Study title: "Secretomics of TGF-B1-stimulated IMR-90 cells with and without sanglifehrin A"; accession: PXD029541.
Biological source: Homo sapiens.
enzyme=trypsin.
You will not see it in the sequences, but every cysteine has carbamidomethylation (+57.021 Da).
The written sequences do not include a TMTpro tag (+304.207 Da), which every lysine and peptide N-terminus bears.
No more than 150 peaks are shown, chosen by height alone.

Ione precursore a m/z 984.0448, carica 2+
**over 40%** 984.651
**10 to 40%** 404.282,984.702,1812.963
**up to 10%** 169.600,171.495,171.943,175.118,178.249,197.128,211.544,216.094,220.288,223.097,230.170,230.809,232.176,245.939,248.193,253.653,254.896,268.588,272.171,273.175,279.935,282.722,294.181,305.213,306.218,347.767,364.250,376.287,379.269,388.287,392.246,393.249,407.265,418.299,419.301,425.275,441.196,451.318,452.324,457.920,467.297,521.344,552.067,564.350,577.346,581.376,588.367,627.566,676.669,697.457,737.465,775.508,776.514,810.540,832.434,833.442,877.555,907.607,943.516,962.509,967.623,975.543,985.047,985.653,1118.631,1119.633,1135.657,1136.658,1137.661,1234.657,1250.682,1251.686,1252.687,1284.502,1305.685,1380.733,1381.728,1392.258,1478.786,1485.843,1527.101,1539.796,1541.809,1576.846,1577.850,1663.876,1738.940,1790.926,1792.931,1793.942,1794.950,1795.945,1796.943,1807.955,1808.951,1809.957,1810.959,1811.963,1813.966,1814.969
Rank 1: SPVEDVCTAKPR (fairly confident, 90%)
Formula: C72[13C]14H145N19[15N]4O26S | Precursor error: -2.7 ppm | Backbone bonds with an ion: 8 of 11 | Protein's organism: Bos taurus | Measured neutral mass: 1966.075 Da
Annotated peaks:
175.12	y1
272.17	y2
775.51	y4
1135.66	y7
1250.68	y8
1478.79	y10
392.25	b1
588.37	b3
832.43	b5
1118.63	y7-NH3
364.25	a1
305.21	tag ion
273.18	y2 isotope
306.22	tag ion isotope
393.25	b1 isotope
776.51	y4 isotope
833.44	b5 isotope
1119.63	y7-NH3 isotope